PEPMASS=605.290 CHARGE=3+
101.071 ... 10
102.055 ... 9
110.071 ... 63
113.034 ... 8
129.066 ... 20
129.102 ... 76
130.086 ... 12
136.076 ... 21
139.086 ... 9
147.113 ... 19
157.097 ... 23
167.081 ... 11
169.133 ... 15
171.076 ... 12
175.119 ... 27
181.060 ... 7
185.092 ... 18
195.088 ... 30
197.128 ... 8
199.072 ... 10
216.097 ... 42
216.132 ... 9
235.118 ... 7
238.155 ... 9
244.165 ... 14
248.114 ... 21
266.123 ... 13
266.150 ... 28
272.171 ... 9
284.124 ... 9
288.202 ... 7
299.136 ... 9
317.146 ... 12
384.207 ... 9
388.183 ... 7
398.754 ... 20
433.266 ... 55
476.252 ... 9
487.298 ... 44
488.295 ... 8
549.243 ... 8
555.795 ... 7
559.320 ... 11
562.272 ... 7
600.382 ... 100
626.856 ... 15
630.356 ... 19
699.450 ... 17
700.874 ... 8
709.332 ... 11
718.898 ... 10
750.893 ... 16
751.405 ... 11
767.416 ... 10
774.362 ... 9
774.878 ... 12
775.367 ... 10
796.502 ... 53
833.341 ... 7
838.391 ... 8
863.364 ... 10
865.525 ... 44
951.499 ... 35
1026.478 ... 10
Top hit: HGAPGEEGQPSHAALAER
Probability: 90%
PTMs: none
Matched intensity: 25%
Cleavages seen: 8 of 17
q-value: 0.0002
Protein match: Speckle targeted PIP5K1A-regulated poly(A) polymerase (TUT1, Q9H6E5)
Protein positions: 721-738
Measured neutral mass: 1812.848 Da
Residues the ladder does not order: H1-G2, P4-E6, E7-Q9, P10-S11, A14-E17
Annotated peaks:
- 110.07: imm. H
- 951.50: y9
- 195.09: b2
- 175.12: y1
- 248.11: b3-H2O
- 630.36: y6
- 266.12: b3
- 774.88: y15²⁺
- 559.32: y5
- 863.36: b9
- 101.07: imm. Q
- 767.42: y7
- 102.06: imm. E
- 284.12: int(PGE)
- 384.21: y7²⁺
- 476.25: y9²⁺
- 549.24: b6

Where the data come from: The sample comes from Homo sapiens. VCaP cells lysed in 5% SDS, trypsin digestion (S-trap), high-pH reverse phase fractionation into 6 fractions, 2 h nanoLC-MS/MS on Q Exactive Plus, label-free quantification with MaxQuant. Conditions of this sample: strain: VCaP; material: prostate cancer cell line. For digestion, trypsin was used. Fragmentation was carried out by HCD, with Q Exactive Plus as the instrument.